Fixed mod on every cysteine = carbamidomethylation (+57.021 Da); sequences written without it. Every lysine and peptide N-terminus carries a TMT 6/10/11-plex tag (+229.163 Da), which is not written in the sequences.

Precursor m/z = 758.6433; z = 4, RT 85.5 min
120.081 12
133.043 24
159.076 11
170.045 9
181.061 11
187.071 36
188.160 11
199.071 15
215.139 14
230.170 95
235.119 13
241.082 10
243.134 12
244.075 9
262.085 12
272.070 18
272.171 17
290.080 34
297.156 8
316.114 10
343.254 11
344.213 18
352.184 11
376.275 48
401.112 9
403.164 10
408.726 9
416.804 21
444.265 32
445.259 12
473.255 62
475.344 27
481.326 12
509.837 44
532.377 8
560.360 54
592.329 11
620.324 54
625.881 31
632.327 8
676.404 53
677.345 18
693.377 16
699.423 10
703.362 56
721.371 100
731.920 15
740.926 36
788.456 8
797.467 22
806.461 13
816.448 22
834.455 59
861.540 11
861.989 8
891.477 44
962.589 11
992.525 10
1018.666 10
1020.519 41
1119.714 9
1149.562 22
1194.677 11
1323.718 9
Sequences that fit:
1. NEFTLGEECELETMTGEKVK - 99%
Chemical formula: C122[13C]12H218N27[15N]3O44S2
Calculated mass: 3030.5498 Da
Explained intensity: 83%
Backbone bonds with an ion: 19 of 19
Protein match: Fatty acid-binding protein, liver (Fabp1, P12710)
Position in protein: 61-80
Protein's organism: Mus musculus
Peak identities:
mz,ion
376.275,y1
475.344,y2
416.804,y3^2
481.326,y4^2
1018.666,y5
509.837,y5^2
1119.714,y6
560.360,y6^2
625.881,y7^2
676.404,y8^2
740.926,y9^2
797.467,y10^2
861.989,y11^2
344.213,b1
473.255,b2
620.324,b3
721.371,b4
834.455,b5
891.477,b6
1020.519,b7
1149.562,b8
731.920,y9-H2O^2
788.456,y10-H2O^2
703.362,b4-H2O
816.448,b5-H2O
445.259,a2
592.329,a3
693.377,a4
806.461,a5
992.525,a7
159.076,internal TG
187.071,internal GE
215.139,internal TL
243.134,internal EL
262.085,internal EC-CO
272.070,internal EC-H2O
290.080,internal EC
316.114,internal GEE
403.164,internal CEL
120.081,Imm-F
133.043,Imm-C(cam)
230.170,cleaved tag

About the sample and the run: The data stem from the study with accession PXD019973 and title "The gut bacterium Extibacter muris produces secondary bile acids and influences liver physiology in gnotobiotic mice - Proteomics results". The specimen is from Mus musculus. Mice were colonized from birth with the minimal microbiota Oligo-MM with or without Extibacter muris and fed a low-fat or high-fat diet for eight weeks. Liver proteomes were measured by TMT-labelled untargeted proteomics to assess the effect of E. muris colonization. Recorded for this sample: material: liver. Protein digestion was performed with trypsin. The instrument in this experiment was Q Exactive HF.